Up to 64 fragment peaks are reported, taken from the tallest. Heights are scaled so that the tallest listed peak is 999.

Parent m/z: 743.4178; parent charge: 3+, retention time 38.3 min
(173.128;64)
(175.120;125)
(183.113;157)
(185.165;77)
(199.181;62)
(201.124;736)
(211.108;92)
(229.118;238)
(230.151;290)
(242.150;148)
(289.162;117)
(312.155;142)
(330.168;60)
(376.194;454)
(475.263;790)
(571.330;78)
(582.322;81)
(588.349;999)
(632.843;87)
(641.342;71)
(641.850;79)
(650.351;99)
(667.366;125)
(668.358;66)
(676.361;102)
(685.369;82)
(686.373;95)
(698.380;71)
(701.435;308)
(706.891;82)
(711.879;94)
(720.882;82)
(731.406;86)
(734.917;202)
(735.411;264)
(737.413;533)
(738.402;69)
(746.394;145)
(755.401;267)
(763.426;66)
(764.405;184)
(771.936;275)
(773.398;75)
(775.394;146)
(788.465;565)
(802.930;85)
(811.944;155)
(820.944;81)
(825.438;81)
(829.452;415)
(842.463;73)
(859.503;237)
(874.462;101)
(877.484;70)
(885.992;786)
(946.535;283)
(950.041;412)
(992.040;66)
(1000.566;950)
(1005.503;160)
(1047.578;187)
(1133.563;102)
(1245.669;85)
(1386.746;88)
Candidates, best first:
1. EVTKLDRPELTSASIIVSGGR - 99%
Modifications: none | Molecular formula: C95H166N28O33 | Calculated monoisotopic mass: 2227.2172 Da | Cleavages seen: 16 of 20 | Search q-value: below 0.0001 | Measured neutral mass: 2227.232 Da | Residues the ladder does not order: E1-V2, P8-L10
Identified fragments:
175.120: y1
201.124: a2
211.108: b2-H2O
229.118: b2
230.151: TK internal
289.162: y3
312.155: b3-H2O
330.168: b3
376.194: y4
475.263: y5
571.330: y6-NH3
582.322: b10-H2O 2+
588.349: y6
632.843: b11-H2O 2+
641.850: b11 2+
668.358: b6-H2O
676.361: b12-H2O 2+
685.369: b12 2+
686.373: b6
701.435: y7
711.879: b13-H2O 2+
720.882: b13 2+
737.413: parent-H2O 3+
755.401: b14-H2O 2+
763.426: y15-NH3 2+
764.405: b14 2+
771.936: y15 2+
788.465: y8
811.944: b15-H2O 2+
820.944: b15 2+
825.438: b7-NH3
829.452: y16 2+
842.463: b7
859.503: y9
877.484: b16 2+
885.992: y17 2+
946.535: y10
950.041: y18 2+
992.040: y19-NH3 2+
1000.566: y19 2+
1047.578: y11
1386.746: y14

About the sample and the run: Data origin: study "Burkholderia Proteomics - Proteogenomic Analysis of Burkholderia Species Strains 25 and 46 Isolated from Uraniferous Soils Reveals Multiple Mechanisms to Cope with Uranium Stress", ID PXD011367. Origin (species): Burkholderia sp. H5.7(2011). The sample: strain: SRS-46; genome: SAMN08567954; material: cells; treatment: uranyl nitrate; dose: 1000 µM uranium; time: 1 day; medium: 4 M medium with 0.04% yeast extract. Digested with trypsin. Instrument | Q Exactive.